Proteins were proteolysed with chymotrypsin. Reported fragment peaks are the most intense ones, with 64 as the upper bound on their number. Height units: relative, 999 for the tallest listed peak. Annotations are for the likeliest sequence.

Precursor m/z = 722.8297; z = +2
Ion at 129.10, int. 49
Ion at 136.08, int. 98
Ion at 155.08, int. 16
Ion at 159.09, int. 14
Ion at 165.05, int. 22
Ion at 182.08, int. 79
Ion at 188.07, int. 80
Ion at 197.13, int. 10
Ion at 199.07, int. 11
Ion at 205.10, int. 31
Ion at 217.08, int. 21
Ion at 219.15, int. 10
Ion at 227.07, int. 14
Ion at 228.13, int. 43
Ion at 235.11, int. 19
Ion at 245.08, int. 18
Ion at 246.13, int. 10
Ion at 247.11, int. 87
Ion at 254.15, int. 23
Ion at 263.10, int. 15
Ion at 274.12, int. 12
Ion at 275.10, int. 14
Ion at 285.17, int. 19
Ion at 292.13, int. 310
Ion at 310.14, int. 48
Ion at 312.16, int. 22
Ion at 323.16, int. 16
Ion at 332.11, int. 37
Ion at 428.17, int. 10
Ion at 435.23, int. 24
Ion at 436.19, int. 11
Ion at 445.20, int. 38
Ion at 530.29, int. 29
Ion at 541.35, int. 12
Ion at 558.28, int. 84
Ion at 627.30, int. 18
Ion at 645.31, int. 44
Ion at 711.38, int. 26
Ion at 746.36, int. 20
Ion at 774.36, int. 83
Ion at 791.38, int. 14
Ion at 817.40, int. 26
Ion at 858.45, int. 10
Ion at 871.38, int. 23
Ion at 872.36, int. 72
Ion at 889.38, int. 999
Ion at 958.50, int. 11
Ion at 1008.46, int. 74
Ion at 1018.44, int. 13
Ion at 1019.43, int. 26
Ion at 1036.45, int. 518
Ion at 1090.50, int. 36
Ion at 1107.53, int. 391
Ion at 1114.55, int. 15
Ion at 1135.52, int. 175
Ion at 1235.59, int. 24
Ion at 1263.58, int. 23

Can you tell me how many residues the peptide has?
It has 11 residues.

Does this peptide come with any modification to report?
Yes, as follows: carbamidomethylation on C3.

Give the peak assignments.
- 182.08: y1
- 310.14: y2
- 285.17: b2
- 445.20: b3
- 558.28: b4
- 645.31: b5
- 323.16: b5 2+
- 774.36: b6
- 889.38: b7
- 1036.45: b8
- 1135.52: b9
- 1263.58: b10
- 292.13: y2-H2O
- 428.17: b3-NH3
- 627.30: b5-H2O
- 871.38: b7-H2O
- 872.36: b7-NH3
- 436.19: b7-H2O 2+
- 1018.44: b8-H2O
- 1019.43: b8-NH3
- 530.29: a4
- 746.36: a6
- 1008.46: a8
- 1107.53: a9
- 1235.59: a10
- 199.07: internal-SE-H2O
- 217.08: internal-SE
- 227.07: internal-ED-H2O
- 228.13: internal-VQ
- 235.11: internal-DF-CO
- 245.08: internal-ED
- 246.13: internal-C[Carbamidomethyl]L-CO
- 263.10: internal-DF
- 274.12: internal-C[Carbamidomethyl]L
- 332.11: internal-SED
- 136.08: immonium Y

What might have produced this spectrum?
RQC[Carbamidomethyl]LSEDFVQY
Reliability: very strong, 99%

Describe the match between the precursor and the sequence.
-0.3 ppm, based on a calculated m/z of 722.8299.

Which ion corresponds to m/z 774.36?
The ion observed at m/z 774.36 is b6. It represents the first 6 residues (RQCLSE), charge 1+.

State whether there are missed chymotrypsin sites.
It contains 2, located after L4 and F8.

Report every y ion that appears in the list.
y1 and y2.